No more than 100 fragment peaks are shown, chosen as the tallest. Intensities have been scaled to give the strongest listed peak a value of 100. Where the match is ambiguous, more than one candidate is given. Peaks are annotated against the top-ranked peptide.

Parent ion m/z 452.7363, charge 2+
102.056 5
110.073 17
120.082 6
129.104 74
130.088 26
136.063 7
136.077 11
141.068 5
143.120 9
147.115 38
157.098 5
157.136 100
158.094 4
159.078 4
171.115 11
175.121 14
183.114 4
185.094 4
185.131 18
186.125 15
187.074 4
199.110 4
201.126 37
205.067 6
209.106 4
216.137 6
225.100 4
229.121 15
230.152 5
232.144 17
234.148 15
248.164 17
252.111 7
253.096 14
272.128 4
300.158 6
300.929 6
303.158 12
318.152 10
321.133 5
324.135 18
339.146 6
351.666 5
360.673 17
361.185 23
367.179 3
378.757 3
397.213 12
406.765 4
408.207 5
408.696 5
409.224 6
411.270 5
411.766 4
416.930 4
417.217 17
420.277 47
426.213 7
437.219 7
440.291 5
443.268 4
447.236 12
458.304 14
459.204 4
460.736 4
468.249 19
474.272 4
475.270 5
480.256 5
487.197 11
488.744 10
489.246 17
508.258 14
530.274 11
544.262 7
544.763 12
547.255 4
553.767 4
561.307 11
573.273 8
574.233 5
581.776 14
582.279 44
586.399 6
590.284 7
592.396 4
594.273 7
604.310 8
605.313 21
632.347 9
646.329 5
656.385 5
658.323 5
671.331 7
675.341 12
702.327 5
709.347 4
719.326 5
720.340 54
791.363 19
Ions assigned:
110.073,imm. H
129.104,y1-H2O
130.088,y1-NH3
136.077,imm. Y
147.115,y1
157.136,a2
185.131,b2
216.137,y2-H2O
234.148,y2
300.158,b3
303.158,y5++
324.135,internal-DHA
351.666,y6-H2O++
360.673,y6++
397.213,y3
408.207,y7-H2O++
409.224,a4
417.217,y7++
437.219,b4
459.204,internal-HAYS
468.249,y4
487.197,internal-DHAY
508.258,b5
605.313,y5
702.327,y6-H2O
720.340,y6
First choice: AIDHAYSK
Estimated confidence: 99%
Modified residues: none | Chemical formula: C40H61N11O13 | Explained intensity: 45% | Bonds covered: 7 of 7 | Protein match: Small ribosomal subunit protein bS20 (rpsT, A0AB35G214) | Precursor neutral mass: 903.458 Da

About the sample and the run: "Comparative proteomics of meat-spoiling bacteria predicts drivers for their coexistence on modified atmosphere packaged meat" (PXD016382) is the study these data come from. Experimental condition: material: bacterial cells; medium: meat simulation medium; time: exponential growth phase. Proteolysis: trypsin. The instrument in this experiment was Q Exactive HF-X; ions were fragmented by HCD.